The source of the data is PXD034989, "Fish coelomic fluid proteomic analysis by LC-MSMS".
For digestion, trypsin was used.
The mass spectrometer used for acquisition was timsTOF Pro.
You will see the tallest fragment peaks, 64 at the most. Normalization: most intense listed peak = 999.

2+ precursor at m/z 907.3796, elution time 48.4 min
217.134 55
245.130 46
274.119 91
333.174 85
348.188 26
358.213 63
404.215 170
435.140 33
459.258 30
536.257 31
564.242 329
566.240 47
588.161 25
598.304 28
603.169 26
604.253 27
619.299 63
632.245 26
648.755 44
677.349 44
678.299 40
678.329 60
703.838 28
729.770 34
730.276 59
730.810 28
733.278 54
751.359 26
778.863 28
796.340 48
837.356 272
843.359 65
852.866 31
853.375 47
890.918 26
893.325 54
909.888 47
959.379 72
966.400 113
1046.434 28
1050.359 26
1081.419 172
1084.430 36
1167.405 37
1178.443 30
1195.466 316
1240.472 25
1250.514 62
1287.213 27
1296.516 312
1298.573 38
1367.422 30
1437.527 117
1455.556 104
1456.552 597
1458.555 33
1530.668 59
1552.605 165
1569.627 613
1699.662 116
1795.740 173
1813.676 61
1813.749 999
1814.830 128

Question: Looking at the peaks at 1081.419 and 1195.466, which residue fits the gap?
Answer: Gap of 114.047 observed, consistent with residue mass 114.043 for asparagine (N).

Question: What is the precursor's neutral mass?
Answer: 1812.745 Da; that is (m/z − 1.00728) times 2.

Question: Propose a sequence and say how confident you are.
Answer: LMLC(cam)TNDEC(cam)IC(cam)AGEK
Probability: 99%

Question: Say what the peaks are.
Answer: 333.174: y3 +GEK, 404.215: y4 +A, 564.242: y5 +C(cam), 837.356: y7 +C(cam)I, 966.400: y8 +E, 1081.419: y9 +D, 1195.466: y10 +N, 1296.516: y11 +T, 648.755: y11++, 1456.552: y12 +C(cam), 1569.627: y13 +L, 245.130: b2 +LM, 358.213: b3 +L, 619.299: b5 +C(cam)T, 1250.514: b10, 1178.443: y10-NH3, 1552.605: y13-NH3, 959.379: b8-H2O, 217.134: a2, 1813.749: parent, 274.119: int(LC(cam))

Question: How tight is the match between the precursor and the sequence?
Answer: The m/z should be 907.3830 in theory, so the error is -3.8 ppm.